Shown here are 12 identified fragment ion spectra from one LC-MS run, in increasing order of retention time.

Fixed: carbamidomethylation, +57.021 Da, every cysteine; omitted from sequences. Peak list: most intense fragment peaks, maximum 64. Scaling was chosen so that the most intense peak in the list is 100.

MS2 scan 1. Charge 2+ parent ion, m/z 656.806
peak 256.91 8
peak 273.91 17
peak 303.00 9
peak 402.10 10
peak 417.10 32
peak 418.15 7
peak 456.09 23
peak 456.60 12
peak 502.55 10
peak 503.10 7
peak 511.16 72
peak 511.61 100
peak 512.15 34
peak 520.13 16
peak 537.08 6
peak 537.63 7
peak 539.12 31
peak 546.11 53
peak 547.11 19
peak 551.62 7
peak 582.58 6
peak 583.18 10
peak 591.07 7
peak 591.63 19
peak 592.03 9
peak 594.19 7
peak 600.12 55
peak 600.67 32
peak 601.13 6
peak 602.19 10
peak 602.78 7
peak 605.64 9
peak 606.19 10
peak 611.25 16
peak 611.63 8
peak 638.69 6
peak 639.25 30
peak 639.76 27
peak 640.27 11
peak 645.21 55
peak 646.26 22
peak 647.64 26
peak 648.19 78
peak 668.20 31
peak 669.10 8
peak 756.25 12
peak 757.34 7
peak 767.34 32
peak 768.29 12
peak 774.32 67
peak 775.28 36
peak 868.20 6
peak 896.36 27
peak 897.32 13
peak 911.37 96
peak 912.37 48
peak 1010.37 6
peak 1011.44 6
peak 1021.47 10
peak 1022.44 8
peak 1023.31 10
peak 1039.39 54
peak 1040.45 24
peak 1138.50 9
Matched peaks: 273.91 -> b2 or y5++; 303.00 -> y3; 402.10 -> b3; 417.10 -> y4; 418.15 -> y4 isotope; 456.09 -> y8++; 511.16 -> a4 or y9-H2O++; 520.13 -> y9++; 539.12 -> b4; 546.11 -> y5; 547.11 -> y5 isotope; 600.12 -> y10++; 645.21 -> y6; 646.26 -> y6 isotope; 648.19 -> precursor-H2O++; 668.20 -> b5; 669.10 -> b5 isotope; 756.25 -> y7-H2O; 767.34 -> b6; 768.29 -> b6 isotope; 774.32 -> y7; 775.28 -> y7 isotope; 896.36 -> b7; 897.32 -> b7 isotope; 911.37 -> y8; 912.37 -> y8 isotope; 1010.37 -> b8; 1021.47 -> y9-H2O; 1022.44 -> y9-H2O isotope; 1039.39 -> y9; 1040.45 -> y9 isotope; 1138.50 -> b10
Match: LCQHEVENGAR 99%
Calculated monoisotopic mass: 1311.5990 Da
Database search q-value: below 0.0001
Observed mass: 1311.597 Da

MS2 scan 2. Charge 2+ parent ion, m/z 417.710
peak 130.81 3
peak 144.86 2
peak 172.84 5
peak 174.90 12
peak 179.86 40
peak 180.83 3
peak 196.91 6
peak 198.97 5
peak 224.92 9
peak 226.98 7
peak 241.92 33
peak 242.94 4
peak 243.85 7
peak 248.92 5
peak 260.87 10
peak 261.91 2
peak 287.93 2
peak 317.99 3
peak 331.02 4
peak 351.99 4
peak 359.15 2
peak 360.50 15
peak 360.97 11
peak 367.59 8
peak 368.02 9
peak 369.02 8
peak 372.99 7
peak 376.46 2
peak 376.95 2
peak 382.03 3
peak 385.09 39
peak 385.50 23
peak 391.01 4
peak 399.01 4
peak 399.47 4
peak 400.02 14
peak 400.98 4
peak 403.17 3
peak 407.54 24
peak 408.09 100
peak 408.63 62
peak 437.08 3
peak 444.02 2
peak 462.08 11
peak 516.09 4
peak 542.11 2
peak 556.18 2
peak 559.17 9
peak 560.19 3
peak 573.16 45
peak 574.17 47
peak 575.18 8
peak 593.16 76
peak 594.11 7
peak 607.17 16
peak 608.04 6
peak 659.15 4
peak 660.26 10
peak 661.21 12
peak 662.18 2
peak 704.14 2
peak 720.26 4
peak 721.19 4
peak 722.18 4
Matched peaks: 174.90 -> y1; 224.92 -> b2-NH3; 241.92 -> b2; 360.97 -> y6++; 391.01 -> y3; 408.63 -> precursor-H2O++; 462.08 -> y4; 593.16 -> y5; 594.11 -> y5 isotope; 660.26 -> b6; 704.14 -> y6-NH3; 721.19 -> y6
Match: LQMASER 85%; alternatively something unlisted 15%
Calculated monoisotopic mass: 833.4065 Da
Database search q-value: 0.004
Observed mass: 833.405 Da

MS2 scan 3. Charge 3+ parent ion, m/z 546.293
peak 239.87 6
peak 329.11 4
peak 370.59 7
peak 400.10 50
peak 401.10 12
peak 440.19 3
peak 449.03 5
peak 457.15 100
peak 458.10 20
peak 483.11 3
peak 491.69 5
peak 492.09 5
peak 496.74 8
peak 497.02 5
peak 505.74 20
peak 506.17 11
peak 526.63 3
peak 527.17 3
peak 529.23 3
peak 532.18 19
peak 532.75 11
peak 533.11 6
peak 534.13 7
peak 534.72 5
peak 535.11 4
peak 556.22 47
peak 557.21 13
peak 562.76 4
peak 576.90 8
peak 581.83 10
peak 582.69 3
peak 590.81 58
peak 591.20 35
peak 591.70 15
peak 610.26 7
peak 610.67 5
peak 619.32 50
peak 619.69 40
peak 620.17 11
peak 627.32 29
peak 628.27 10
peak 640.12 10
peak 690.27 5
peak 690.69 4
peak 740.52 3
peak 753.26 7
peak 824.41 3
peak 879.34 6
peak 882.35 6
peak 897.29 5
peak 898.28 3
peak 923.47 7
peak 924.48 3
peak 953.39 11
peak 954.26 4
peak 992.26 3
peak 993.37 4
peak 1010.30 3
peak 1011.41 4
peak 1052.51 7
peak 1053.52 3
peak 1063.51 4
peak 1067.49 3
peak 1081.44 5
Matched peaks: 400.10 -> y4; 401.10 -> y4 isotope; 457.15 -> y5; 458.10 -> y5 isotope; 483.11 -> b4; 505.74 -> b9++; 532.18 -> b10-H2O++; 556.22 -> y6; 557.21 -> y6 isotope; 581.83 -> b11-H2O++; 590.81 -> b11++; 619.32 -> b12++; 627.32 -> y7; 628.27 -> y7 isotope; 690.27 -> y14++; 740.52 -> y8; 879.34 -> b8-H2O; 897.29 -> b8; 898.28 -> b8 isotope; 1010.30 -> b9; 1063.51 -> b10-H2O; 1081.44 -> b10
Match: EKPQEGEVIAVGPGAR 90%
Calculated monoisotopic mass: 1635.8580 Da
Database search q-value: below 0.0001
Observed mass: 1635.857 Da

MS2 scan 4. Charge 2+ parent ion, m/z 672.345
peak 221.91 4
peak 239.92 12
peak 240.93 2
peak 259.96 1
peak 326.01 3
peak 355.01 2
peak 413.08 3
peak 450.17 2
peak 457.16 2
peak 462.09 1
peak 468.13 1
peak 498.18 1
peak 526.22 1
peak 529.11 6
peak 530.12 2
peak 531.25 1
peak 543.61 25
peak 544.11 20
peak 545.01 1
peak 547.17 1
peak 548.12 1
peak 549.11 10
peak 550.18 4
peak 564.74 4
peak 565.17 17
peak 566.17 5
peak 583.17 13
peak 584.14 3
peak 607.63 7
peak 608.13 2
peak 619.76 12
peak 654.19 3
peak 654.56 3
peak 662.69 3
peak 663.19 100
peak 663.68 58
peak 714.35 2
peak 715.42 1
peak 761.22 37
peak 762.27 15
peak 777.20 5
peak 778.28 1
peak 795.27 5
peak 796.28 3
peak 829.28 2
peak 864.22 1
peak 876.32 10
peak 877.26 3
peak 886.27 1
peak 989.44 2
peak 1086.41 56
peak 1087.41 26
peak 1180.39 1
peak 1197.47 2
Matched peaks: 239.92 -> b2-H2O; 450.17 -> b4-H2O; 543.61 -> y10++; 549.11 -> y5; 550.18 -> y5 isotope; 565.17 -> b5-H2O; 583.17 -> b5; 584.14 -> b5 isotope; 607.63 -> y11++; 663.19 -> precursor-H2O++; 761.22 -> y7; 762.27 -> y7 isotope; 777.20 -> b7-H2O; 795.27 -> b7; 796.28 -> b7 isotope; 876.32 -> y8; 877.26 -> y8 isotope; 989.44 -> y9; 1086.41 -> y10; 1087.41 -> y10 isotope
Match: EKPIDPDSPFAK 99%
Calculated monoisotopic mass: 1342.6769 Da
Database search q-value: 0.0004
Observed mass: 1342.675 Da

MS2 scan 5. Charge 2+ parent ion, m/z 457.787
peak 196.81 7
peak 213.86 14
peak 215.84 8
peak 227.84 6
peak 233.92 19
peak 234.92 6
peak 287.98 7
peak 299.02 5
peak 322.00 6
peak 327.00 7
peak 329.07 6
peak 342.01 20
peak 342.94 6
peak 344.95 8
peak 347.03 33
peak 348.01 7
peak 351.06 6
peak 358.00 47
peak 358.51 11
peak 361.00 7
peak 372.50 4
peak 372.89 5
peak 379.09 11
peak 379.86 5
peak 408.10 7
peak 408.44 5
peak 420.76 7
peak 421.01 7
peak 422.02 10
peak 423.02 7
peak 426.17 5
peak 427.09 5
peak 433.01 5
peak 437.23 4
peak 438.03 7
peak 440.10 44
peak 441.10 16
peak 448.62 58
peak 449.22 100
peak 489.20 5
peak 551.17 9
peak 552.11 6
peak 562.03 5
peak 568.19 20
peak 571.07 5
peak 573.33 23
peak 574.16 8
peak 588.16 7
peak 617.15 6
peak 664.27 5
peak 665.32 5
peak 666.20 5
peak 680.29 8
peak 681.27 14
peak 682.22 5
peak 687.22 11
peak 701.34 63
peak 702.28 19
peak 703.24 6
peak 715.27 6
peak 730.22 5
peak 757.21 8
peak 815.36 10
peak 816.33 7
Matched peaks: 213.86 -> b2; 233.92 -> y2; 329.07 -> y3-H2O; 342.01 -> b3; 347.03 -> y3; 427.09 -> a4; 438.03 -> b4-NH3; 448.62 -> precursor-H2O++; 551.17 -> b5-NH3; 568.19 -> b5; 573.33 -> y5; 574.16 -> y5 isotope; 664.27 -> b6-NH3; 681.27 -> b6; 682.22 -> b6 isotope; 701.34 -> y6; 702.28 -> y6 isotope; 815.36 -> y7; 816.33 -> y7 isotope
Match: VNQLILSK 95%
Calculated monoisotopic mass: 913.5597 Da
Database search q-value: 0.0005
Observed mass: 913.559 Da

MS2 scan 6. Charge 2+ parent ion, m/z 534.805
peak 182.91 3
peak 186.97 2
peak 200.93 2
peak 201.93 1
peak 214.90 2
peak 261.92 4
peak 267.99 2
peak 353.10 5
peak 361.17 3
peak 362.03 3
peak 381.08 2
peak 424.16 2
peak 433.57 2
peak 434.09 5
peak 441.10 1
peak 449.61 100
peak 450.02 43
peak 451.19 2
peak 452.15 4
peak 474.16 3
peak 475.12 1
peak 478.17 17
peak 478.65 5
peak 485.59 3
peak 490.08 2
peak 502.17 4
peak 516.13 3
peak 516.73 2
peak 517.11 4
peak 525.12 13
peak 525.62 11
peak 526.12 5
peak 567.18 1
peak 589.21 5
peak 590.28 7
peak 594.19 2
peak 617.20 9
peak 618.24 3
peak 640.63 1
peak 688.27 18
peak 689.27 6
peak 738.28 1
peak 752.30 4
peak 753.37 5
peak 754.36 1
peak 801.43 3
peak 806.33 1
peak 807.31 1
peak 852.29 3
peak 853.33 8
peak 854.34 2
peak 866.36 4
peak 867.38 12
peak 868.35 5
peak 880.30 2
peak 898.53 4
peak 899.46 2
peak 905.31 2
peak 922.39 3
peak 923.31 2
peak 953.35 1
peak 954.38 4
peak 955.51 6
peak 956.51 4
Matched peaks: 267.99 -> b3; 353.10 -> a4; 434.09 -> b5-H2O; 449.61 -> y8++; 452.15 -> b5; 478.17 -> y9++; 502.17 -> y4; 525.62 -> precursor-H2O++; 567.18 -> b6; 617.20 -> y5; 618.24 -> y5 isotope; 688.27 -> y6; 689.27 -> y6 isotope; 801.43 -> y7; 880.30 -> y8-H2O; 898.53 -> y8; 899.46 -> y8 isotope; 905.31 -> b9-NH3; 922.39 -> b9; 923.31 -> b9 isotope; 955.51 -> y9; 956.51 -> y9 isotope
Match: IGPIADNLQK 99%
Calculated monoisotopic mass: 1067.5975 Da
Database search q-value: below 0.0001
Observed mass: 1067.595 Da

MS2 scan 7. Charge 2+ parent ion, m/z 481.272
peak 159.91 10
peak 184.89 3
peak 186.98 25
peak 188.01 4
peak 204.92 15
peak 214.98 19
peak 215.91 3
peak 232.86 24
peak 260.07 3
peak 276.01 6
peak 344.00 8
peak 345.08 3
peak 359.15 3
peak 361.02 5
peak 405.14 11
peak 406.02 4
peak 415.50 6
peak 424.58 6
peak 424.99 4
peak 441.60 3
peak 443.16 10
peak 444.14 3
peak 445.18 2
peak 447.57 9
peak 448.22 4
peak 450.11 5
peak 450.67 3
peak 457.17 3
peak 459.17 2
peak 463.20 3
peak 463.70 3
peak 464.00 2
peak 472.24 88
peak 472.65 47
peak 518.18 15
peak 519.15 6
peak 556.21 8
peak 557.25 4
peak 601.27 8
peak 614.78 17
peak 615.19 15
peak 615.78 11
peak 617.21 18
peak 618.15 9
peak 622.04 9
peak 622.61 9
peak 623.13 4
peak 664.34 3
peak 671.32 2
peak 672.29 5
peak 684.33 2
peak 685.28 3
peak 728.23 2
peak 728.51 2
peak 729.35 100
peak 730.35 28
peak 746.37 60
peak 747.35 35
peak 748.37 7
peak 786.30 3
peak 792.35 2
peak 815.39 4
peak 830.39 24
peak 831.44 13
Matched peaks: 204.92 -> a2; 214.98 -> b2-H2O; 232.86 -> b2; 260.07 -> y2; 359.15 -> y3; 361.02 -> b4; 472.65 -> precursor-H2O++; 601.27 -> y5; 672.29 -> y6; 684.33 -> b7-H2O; 729.35 -> y7; 730.35 -> y7 isotope; 815.39 -> b8; 830.39 -> y8; 831.44 -> y8 isotope
Match: MTGAEIVLK 99%
Calculated monoisotopic mass: 960.5314 Da
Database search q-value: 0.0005
Observed mass: 960.529 Da

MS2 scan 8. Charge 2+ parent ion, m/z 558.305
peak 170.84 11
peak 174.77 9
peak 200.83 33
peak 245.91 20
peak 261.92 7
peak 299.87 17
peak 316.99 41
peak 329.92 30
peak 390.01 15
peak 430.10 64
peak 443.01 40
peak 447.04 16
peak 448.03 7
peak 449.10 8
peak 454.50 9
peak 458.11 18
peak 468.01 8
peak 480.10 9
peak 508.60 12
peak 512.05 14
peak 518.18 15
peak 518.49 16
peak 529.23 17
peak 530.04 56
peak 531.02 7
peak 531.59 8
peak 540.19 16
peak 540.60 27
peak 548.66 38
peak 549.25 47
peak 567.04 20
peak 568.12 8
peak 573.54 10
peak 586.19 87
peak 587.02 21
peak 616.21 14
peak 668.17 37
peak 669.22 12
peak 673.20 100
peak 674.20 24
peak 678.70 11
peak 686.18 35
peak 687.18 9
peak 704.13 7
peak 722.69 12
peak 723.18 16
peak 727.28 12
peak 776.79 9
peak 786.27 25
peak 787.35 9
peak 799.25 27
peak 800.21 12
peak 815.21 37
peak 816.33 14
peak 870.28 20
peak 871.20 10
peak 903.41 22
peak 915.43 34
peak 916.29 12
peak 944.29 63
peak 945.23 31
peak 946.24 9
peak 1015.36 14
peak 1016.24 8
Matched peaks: 200.83 -> b2; 245.91 -> y2; 316.99 -> y3; 329.92 -> b3; 430.10 -> y4; 443.01 -> b4; 449.10 -> y9-H2O++; 458.11 -> y9++; 512.05 -> b5-H2O; 529.23 -> y5; 530.04 -> b5; 531.02 -> b5 isotope; 549.25 -> precursor-H2O++; 586.19 -> y6; 668.17 -> b7-H2O; 669.22 -> b7-H2O isotope; 673.20 -> y7; 674.20 -> y7 isotope; 686.18 -> b7; 687.18 -> b7 isotope; 786.27 -> y8; 787.35 -> y8 isotope; 799.25 -> b8; 800.21 -> b8 isotope; 870.28 -> b9; 871.20 -> b9 isotope; 915.43 -> y9; 916.29 -> y9 isotope
Match: AEELSGVLAAR 99%
Calculated monoisotopic mass: 1114.5982 Da
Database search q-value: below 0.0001
Observed mass: 1114.595 Da

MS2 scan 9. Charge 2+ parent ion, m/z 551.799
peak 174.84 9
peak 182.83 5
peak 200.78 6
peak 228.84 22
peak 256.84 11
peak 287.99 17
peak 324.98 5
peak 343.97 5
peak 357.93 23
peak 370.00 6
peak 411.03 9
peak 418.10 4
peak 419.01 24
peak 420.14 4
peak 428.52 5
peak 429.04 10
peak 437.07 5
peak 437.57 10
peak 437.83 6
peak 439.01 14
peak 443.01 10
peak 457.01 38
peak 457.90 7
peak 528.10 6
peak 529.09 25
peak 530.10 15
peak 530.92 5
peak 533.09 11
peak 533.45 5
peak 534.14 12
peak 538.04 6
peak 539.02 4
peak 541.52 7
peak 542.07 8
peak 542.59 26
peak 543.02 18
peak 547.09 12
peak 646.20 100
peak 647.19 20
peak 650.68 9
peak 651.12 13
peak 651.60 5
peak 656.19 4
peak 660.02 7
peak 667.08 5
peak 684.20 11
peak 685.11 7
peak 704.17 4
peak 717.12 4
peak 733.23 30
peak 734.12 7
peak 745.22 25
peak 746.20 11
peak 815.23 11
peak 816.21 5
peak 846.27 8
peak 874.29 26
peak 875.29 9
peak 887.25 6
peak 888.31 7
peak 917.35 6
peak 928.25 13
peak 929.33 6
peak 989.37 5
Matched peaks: 174.84 -> y1; 228.84 -> b2; 287.99 -> y2; 357.93 -> b3; 419.01 -> y3; 420.14 -> y3 isotope; 437.57 -> y7++; 439.01 -> b4-H2O; 457.01 -> b4; 457.90 -> b4 isotope; 528.10 -> a5; 529.09 -> y4-H2O; 538.04 -> b5-H2O; 542.59 -> precursor-H2O++; 547.09 -> y4; 646.20 -> y5; 647.19 -> y5 isotope; 656.19 -> a6; 667.08 -> b6-NH3; 684.20 -> b6; 745.22 -> y6; 746.20 -> y6 isotope; 815.23 -> b7; 816.21 -> b7 isotope; 874.29 -> y7; 875.29 -> y7 isotope; 928.25 -> b8; 929.33 -> b8 isotope; 989.37 -> y8
Match: LDEVVQMIR 99%
Calculated monoisotopic mass: 1101.5852 Da
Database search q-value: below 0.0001
Observed mass: 1101.583 Da

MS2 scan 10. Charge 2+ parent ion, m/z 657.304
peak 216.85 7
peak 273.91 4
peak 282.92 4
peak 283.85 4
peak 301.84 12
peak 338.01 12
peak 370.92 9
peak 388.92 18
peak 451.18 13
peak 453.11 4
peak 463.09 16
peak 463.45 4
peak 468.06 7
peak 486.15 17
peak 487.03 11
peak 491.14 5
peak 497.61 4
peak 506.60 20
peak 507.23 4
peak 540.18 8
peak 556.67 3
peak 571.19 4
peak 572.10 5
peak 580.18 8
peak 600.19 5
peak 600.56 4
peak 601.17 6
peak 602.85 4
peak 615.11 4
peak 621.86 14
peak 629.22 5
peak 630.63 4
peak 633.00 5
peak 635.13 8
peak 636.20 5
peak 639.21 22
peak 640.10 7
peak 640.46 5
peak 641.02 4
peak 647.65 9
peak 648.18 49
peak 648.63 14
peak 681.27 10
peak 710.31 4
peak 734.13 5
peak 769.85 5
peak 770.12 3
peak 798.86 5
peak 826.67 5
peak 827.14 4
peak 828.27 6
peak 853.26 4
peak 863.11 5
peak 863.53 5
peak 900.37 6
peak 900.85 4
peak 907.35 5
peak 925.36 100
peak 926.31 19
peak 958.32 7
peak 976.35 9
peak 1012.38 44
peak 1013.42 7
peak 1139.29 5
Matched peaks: 273.91 -> a3; 301.84 -> b3; 338.01 -> y2; 370.92 -> b4-H2O; 388.92 -> b4; 451.18 -> y3; 463.09 -> y7++; 468.06 -> b5-H2O; 486.15 -> b5; 506.60 -> y8++; 571.19 -> y9++; 580.18 -> y4; 615.11 -> b6-H2O; 633.00 -> b6; 648.18 -> precursor-H2O++; 681.27 -> y5; 734.13 -> b7; 828.27 -> y6; 863.11 -> b8; 907.35 -> y7-H2O; 925.36 -> y7; 926.31 -> y7 isotope; 958.32 -> b9-H2O; 976.35 -> b9; 1012.38 -> y8; 1013.42 -> y8 isotope; 1139.29 -> b10
Match: DGESPFTELYR 99%
Calculated monoisotopic mass: 1312.5935 Da
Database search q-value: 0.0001
Observed mass: 1312.593 Da

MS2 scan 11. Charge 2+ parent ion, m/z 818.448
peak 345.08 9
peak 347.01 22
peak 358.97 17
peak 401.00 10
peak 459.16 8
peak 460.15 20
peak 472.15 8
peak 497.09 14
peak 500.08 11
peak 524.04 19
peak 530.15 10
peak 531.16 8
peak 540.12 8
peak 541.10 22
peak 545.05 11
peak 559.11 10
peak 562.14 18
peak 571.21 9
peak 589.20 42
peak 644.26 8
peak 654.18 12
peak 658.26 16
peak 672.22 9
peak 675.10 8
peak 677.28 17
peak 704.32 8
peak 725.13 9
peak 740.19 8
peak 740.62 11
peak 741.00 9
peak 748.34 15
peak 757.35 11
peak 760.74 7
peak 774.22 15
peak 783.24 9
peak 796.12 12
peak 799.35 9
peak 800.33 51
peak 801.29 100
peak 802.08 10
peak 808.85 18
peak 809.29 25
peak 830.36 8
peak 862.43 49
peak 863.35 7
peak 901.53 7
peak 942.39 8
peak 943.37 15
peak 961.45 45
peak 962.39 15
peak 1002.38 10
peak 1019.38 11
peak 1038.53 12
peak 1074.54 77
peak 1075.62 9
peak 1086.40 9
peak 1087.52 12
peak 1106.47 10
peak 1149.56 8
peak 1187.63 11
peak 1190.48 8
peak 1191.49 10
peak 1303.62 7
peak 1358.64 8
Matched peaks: 459.16 -> y5; 530.15 -> y6; 562.14 -> b5; 658.26 -> b6-NH3; 677.28 -> y7; 748.34 -> y8; 757.35 -> b7-NH3; 774.22 -> b7; 809.29 -> precursor-H2O++; 862.43 -> y9; 863.35 -> y9 isotope; 942.39 -> b9-NH3; 961.45 -> y10; 962.39 -> y10 isotope; 1074.54 -> y11; 1075.62 -> y11 isotope; 1106.47 -> b10; 1149.56 -> a11; 1187.63 -> y12; 1358.64 -> y14
Match: YNGNILVNAFAAGIAK 99%
Calculated monoisotopic mass: 1634.8780 Da
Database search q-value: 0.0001
Observed mass: 1634.881 Da

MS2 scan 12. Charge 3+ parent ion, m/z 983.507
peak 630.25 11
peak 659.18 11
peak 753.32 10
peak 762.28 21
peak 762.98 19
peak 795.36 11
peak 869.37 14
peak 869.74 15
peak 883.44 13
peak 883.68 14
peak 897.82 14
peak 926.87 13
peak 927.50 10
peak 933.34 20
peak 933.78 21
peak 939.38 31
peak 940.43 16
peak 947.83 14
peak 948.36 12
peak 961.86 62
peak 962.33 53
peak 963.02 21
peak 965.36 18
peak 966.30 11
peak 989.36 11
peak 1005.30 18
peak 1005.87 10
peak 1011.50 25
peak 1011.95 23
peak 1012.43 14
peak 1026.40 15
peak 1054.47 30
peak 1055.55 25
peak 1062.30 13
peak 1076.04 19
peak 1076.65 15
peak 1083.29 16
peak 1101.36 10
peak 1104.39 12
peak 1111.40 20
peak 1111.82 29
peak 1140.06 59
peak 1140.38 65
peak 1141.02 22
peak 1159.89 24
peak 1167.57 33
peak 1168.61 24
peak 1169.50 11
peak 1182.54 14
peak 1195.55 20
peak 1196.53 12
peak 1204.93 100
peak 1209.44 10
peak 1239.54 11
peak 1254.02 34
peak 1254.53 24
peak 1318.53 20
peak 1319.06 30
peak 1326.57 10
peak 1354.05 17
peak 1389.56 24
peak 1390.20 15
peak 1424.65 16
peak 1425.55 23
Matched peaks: 869.74 -> y17++; 927.50 -> b10; 933.78 -> y19++; 961.86 -> y20++; 989.36 -> y10; 1011.50 -> y21++; 1026.40 -> b11; 1076.04 -> y22++; 1111.82 -> y23++; 1140.38 -> y24++; 1204.93 -> y25++; 1209.44 -> b25++; 1254.02 -> y26++; 1319.06 -> y27++
Match: AVAAEVEGAEVGAGTILNVAHWEAAVAAGSK 99%
Calculated monoisotopic mass: 2947.5039 Da
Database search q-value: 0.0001
Observed mass: 2947.499 Da

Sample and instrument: Derived from Rhizobium cf. leguminosarum. The sample: material: whole cell lysate; treatment: sulfoquinovose. The protease used was trypsin. Instrument: LTQ Orbitrap Elite (fragmentation by CID). Fragment m/z values are accurate only to about 0.5.